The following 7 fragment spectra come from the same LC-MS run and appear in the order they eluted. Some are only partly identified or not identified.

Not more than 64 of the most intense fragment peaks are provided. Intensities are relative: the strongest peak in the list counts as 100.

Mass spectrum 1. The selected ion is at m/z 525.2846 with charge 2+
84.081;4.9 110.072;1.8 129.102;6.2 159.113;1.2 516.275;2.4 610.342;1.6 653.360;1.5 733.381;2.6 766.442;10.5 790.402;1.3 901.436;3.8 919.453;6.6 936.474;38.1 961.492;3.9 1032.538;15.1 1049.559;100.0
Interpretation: APDRHRGQI 0.90
Mods: none | Theoretical neutral mass: 1048.5526 Da | Bond coverage: 4 of 8 | Residues whose order the peaks leave open: A1-D3, H5-R6, Q8-I9
Peaks accounted for: parent (1049.56); y6 (766.44); y8-NH3 (961.49); b8-NH3 (901.44); b6 (733.38); parent-H2O²⁺ (516.28); immonium H (110.07); y5 (610.34); b7 (790.40)

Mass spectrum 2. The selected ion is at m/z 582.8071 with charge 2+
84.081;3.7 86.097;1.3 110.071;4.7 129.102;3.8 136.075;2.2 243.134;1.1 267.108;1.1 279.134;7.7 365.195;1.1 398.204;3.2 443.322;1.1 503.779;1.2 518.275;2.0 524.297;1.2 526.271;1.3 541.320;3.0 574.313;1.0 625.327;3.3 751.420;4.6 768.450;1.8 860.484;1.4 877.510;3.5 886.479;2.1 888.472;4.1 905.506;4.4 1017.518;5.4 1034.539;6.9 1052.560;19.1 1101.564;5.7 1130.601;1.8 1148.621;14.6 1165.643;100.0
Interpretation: KLDTKHYPY 0.60
Peaks accounted for: y2 (279.13); immonium H (110.07); immonium K-NH3 (84.08); immonium Y (136.08); b7 (886.48); immonium L/I (86.10)

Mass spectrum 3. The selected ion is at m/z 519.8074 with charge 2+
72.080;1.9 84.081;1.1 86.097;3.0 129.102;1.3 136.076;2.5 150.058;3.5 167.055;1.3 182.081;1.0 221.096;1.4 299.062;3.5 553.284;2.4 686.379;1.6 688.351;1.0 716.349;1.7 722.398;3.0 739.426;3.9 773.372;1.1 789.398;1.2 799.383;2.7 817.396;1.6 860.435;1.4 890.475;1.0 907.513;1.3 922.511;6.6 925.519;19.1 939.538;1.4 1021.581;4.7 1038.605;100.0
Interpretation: VPRTERPAL 0.90
Mods: none | Theoretical neutral mass: 1037.5982 Da | Bond coverage: 4 of 8 | Residues whose order the peaks leave open: P2-R3, T4-R6, P7-A8
Peaks accounted for: parent (1038.61); y8-NH3 (922.51); b6 (739.43); immonium L/I (86.10); b6-NH3 (722.40); immonium V (72.08); y6 (686.38); y8 (939.54); b8 (907.51); b8-NH3 (890.48)

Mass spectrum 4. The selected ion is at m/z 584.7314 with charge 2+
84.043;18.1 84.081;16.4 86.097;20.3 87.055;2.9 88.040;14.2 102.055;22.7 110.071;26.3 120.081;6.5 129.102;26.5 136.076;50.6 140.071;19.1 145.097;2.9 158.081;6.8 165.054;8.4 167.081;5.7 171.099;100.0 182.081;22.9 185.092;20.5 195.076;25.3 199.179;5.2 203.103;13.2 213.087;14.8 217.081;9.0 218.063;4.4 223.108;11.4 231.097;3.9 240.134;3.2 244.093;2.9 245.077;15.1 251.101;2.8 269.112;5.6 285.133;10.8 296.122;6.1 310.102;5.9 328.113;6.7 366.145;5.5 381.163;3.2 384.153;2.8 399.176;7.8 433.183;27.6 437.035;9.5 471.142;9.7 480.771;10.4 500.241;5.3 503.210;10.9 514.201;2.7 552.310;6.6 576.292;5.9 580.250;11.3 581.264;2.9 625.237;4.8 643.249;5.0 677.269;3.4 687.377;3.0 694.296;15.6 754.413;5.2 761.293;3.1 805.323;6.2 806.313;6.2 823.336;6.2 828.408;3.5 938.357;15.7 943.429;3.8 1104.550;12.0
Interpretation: ETDENFHNY 0.99
Mods: none | Theoretical neutral mass: 1167.4469 Da | Bond coverage: 7 of 8 | Residues whose order the peaks leave open: E1-T2
Peaks accounted for: immonium Y (136.08); y3 (433.18); immonium H (110.07); y1 (182.08); a1 (102.06); immonium E-H2O (84.04); y7 (938.36); y5 (694.30); b2-H2O (213.09); immonium D (88.04); a2 (203.10); y4 (580.25); int NFH (399.18); b3-H2O (328.11); immonium F (120.08); y6 (823.34); y6-H2O (805.32); y6-NH3 (806.31); y2 (296.12); b2 (231.10); y5-NH3 (677.27); immonium N (87.06)

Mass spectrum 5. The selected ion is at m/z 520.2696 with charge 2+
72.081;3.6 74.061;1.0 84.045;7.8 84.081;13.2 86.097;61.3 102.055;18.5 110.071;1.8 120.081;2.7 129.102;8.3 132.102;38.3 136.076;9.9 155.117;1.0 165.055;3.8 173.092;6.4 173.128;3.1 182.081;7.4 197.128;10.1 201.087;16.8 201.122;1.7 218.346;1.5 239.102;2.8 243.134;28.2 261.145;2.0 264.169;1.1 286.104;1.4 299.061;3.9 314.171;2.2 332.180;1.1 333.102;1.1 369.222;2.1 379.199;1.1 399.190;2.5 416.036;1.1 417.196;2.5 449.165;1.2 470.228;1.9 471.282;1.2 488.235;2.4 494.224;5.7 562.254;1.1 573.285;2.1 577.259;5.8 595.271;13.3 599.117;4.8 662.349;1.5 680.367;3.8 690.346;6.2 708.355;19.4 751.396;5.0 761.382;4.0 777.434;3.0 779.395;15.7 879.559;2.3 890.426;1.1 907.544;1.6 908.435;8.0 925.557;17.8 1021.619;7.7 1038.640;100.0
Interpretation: KYSDTIAEL 0.99
Mods: none | Theoretical neutral mass: 1038.5233 Da | Bond coverage: 6 of 8 | Residues whose order the peaks leave open: K1-S3
Peaks accounted for: immonium L/I (86.10); y1 (132.10); y2-H2O (243.13); b6 (708.36); immonium E (102.06); int AE (201.09); b7 (779.40); b5 (595.27); immonium K-NH3 (84.08); immonium Y (136.08); b8 (908.44); immonium E-H2O (84.05); int AE-CO (173.09); b6-H2O (690.35); b5-H2O (577.26); b4 (494.22); a7 (751.40); b7-H2O (761.38); b4-NH3²⁺ (239.10); int SDTI (417.20); y3-H2O (314.17); y2 (261.15); b3 (379.20); a2 (264.17); b8-H2O (890.43); y3 (332.18); immonium T (74.06)

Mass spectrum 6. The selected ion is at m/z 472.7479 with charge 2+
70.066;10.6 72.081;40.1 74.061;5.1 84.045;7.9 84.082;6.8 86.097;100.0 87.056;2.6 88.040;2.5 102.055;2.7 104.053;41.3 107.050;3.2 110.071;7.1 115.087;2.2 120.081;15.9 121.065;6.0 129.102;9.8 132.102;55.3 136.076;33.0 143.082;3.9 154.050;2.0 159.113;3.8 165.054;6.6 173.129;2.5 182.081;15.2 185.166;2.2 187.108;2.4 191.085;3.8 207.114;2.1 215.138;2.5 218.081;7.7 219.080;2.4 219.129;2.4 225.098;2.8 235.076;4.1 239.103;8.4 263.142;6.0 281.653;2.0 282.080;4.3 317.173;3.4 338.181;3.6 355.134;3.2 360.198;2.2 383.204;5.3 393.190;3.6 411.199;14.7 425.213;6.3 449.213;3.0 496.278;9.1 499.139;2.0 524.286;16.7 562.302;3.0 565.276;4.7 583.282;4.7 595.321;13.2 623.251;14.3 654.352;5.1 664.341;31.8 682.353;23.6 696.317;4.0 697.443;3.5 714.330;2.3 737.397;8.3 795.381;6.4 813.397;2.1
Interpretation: VSSHIASML 0.90; TVHSGSLML 0.05
More than one peptide fits the precursor and some of the fragments.
Mods: none | Theoretical neutral mass: 943.4797 Da | Bond coverage: 6 of 8 | Residues whose order the peaks leave open: V1-S2, S3-H4
Peaks accounted for (best match): immonium L/I (86.10); y1 (132.10); immonium M (104.05); immonium V (72.08); b7-H2O (664.34); b7 (682.35); b5 (524.29); b4 (411.20); b6 (595.32); immonium H (110.07); b8-H2O (795.38); int SSHI (425.21); y2 (263.14); a4 (383.20); int SM-CO (191.09); a2 (159.11); int SHI (338.18); b4-H2O (393.19); int SH (225.10); b2 (187.11); int SM (219.08); b8 (813.40)

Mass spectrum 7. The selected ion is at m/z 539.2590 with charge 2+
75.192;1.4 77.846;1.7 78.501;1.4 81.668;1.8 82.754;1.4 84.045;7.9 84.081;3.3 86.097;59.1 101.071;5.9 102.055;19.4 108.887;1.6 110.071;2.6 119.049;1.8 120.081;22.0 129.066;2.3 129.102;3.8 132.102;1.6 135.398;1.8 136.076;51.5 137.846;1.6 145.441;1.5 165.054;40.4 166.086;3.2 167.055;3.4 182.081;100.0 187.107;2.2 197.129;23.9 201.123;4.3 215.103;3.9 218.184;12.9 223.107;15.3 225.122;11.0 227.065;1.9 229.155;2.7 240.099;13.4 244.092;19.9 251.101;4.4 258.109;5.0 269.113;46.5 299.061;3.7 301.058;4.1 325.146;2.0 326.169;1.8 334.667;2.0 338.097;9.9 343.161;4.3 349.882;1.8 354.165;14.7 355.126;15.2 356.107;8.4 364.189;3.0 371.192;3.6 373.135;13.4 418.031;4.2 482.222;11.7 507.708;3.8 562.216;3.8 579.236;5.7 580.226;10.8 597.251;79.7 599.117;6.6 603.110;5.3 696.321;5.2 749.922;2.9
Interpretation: (pyro)-QLEQDVLSY 0.99
Mods: cyclisation to pyroglutamate on the N-terminus | Theoretical neutral mass: 1076.5026 Da | Bond coverage: 7 of 8 | Residues whose order the peaks leave open: Q1-L2
Peaks accounted for: y1 (182.08); b5 (597.25); immonium L/I (86.10); immonium Y (136.08); y2 (269.11); a2 (197.13); int QD (244.09); immonium E (102.06); int EQD-H2O (355.13); b3 (354.17); int EQD (373.14); int EQ-H2O (240.10); b4 (482.22); b2 (225.12); b5-NH3 (580.23); a1 (84.05); immonium Q (101.07); b5-H2O (579.24); b6 (696.32); int EQ (258.11); y2-H2O (251.10); int QDV (343.16); int LS (201.12); int DV (215.10); int LEQ (371.19); y3-H2O (364.19); int DV-CO (187.11); a3 (326.17)

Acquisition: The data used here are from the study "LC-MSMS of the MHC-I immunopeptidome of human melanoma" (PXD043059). The sample was prepared from Homo sapiens. Sample details: extract: MHC class I immunoprecipitated peptides. Digestion enzyme: none used. Instrument used: orbitrap.